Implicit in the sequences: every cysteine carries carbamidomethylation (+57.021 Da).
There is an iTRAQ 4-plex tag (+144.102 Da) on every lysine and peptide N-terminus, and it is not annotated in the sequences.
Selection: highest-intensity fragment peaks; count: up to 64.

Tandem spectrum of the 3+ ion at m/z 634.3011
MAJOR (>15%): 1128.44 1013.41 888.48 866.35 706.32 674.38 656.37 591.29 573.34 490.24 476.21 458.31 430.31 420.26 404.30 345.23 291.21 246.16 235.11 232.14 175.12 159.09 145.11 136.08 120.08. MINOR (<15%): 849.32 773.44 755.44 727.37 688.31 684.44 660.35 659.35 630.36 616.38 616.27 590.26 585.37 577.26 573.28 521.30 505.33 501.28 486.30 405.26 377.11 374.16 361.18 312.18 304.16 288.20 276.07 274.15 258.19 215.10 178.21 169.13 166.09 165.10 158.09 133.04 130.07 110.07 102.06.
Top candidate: SLLDTVDFCDTWER - confident, 99%
Modified residues: only the fixed ones; Monoisotopic mass: 1899.8795 Da; Precursor error: +1.1 ppm; Explained intensity: 68%; Cleavages seen: 13 of 13; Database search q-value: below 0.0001; Protein match: Aldo-keto reductase family 1 member C13 (Akr1c13, Q8VC28); Protein positions: 137-150; Protein's organism: Mus musculus; Observed mass: 1899.881 Da; Order not shown by the fragments: none
Fragment ions: 175.12 y1; 304.16 y2; 490.24 y3; 591.29 y4; 706.32 y5; 866.35 y6; 1013.41 y7; 1128.44 y8; 232.14 b1; 345.23 b2; 458.31 b3; 573.34 b4; 674.38 b5; 888.48 b7; 158.09 y1-NH3; 573.28 y4-H2O; 688.31 y5-H2O; 849.32 y6-NH3; 656.37 b5-H2O; 755.44 b6-H2O; 430.31 a3; 215.10 internal VD; 276.07 internal CD; 377.11 internal CDT; 102.06 immonium E; 120.08 immonium F; 133.04 immonium C(cam); 159.09 immonium W; 145.11 intact tag

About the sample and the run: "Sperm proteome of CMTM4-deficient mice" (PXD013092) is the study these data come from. Source organism: Mus musculus. Conditions of this sample: material: sperm; itraq mix: Cmtm4 knockout and wild type. Proteins were subjected to digestion with trypsin. These spectra were measured on Q Exactive.